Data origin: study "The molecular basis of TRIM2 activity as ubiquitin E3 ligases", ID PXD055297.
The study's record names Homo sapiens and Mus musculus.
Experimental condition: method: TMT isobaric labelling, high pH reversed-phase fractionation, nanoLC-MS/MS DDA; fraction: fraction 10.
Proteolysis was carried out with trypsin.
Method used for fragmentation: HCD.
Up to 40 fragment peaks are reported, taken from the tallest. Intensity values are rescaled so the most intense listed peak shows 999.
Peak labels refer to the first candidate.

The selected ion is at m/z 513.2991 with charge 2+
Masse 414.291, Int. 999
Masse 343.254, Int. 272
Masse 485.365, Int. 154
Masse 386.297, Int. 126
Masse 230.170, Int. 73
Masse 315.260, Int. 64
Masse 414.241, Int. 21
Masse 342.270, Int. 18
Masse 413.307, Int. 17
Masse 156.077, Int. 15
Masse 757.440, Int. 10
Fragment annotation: y1 +H 156.077 | b2 +[TMT6plex]-AI 414.291 | b6 757.440 | a2 386.297 | tag ion 230.170
ID: [TMT6plex]-AISAANLH (55%)
Measured neutral mass: 1024.584 Da